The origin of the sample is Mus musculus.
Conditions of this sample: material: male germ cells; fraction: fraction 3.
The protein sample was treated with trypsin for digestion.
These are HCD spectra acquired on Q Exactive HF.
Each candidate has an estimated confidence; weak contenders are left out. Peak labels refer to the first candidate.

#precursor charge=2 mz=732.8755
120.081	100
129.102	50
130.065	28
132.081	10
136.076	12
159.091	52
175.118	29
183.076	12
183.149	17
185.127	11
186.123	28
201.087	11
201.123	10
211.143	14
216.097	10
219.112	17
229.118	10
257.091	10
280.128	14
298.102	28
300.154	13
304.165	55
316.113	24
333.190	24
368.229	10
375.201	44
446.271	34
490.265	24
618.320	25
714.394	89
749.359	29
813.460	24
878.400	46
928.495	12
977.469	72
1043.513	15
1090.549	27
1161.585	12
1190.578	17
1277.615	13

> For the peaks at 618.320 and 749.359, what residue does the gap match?
Measured gap 131.039 versus residue mass 131.040: a match to methionine (M).

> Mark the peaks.
- immonium F, 120.081
- a2, 129.102
- y1, 175.118
- int. AI, 185.127
- int. IS, 201.123
- int. FA, 219.112
- int. VE, 229.118
- b3, 304.165
- y3, 333.190
- b4, 375.201
- y4, 446.271
- y6, 618.320
- y7, 749.359
- y8, 878.400
- y9, 977.469
- y10, 1090.549
- y11, 1161.585

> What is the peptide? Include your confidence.
GVFAIVEMGDISAR (very high, 99%)
Another precursor seems to contribute: WSFDDVPMTPLR (2+), giving y6 714.394, y7 813.460, y8 928.495, y9 1043.513, y10 1190.578, y11 1277.615